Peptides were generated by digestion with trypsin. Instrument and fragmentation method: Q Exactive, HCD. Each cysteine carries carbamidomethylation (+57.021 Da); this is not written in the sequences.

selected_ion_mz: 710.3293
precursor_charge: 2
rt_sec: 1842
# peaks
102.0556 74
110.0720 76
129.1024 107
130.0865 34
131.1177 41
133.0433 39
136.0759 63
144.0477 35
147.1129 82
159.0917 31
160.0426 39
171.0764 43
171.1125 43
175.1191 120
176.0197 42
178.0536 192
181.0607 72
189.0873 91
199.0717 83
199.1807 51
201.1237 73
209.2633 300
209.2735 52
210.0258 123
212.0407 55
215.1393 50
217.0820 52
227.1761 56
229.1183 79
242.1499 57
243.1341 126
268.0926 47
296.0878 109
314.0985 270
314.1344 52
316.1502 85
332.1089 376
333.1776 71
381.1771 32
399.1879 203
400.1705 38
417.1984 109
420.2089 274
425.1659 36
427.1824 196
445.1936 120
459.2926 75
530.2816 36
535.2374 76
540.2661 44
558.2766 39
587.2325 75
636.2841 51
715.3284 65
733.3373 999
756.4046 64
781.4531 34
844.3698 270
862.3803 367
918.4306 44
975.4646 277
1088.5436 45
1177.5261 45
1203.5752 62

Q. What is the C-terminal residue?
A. K = lysine.

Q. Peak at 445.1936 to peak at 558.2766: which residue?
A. Peak-to-peak difference 113.0830; matches leucine or isoleucine (L/I), residue mass 113.0841.

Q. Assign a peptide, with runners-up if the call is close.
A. ESDLLEPTDSGEK [0.99]

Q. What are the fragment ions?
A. 733.3373: y7, 332.1089: b3, 862.3803: y8, 975.4646: y9, 420.2089: y4, 314.0985: b3-H2O, 844.3698: y8-H2O, 427.1824: b4-H2O, 243.1341: internal-LE, 445.1936: b4, 417.1984: a4, 129.1024: y1-H2O, 189.0873: a2, 316.1502: y3-NH3, 199.0717: b2-H2O, 147.1129: y1, 229.1183: internal-DL, 535.2374: y5, 587.2325: internal-PTDSGE, 102.0556: a1, 201.1237: internal-DL-CO, 333.1776: y3, 715.3284: y7-H2O, 1203.5752: y11, 227.1761: internal-LL, 314.1344: internal-PTD, 217.0820: b2, 636.2841: y6, 199.1807: internal-LL-CO, 215.1393: internal-LE-CO, 1088.5436: y10, 540.2661: b5-H2O, 558.2766: b5, 530.2816: a5, 130.0865: y1-NH3

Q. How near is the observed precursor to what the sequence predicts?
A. Expected m/z 710.3279; deviation +1.9 ppm.